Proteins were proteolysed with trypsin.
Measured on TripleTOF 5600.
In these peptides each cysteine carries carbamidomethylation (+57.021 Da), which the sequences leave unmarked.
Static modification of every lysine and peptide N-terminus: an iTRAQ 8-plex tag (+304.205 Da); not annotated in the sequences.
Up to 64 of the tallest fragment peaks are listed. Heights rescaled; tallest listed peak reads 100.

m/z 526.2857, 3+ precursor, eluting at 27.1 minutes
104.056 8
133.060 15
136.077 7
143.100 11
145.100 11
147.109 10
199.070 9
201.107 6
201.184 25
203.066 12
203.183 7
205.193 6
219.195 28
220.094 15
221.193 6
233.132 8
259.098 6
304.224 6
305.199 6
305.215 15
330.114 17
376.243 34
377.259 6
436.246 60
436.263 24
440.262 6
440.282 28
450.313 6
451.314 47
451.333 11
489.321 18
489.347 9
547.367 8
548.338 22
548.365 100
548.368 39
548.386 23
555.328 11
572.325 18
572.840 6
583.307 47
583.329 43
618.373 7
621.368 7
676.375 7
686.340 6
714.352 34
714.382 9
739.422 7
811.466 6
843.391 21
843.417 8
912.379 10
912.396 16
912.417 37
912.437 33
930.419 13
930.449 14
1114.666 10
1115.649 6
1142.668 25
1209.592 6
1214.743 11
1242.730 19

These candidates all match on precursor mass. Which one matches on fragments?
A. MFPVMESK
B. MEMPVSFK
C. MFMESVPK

The answer is C. Matched b and y ions per candidate: 3 for A, 2 for B and 7 for C.

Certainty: confident, 99%
Ions assigned: y1 451.314, y2 548.368, b1 436.246, b2 583.329, b3 714.352, b4 843.417, b5 930.449, b5-H2O 912.417, a2 555.328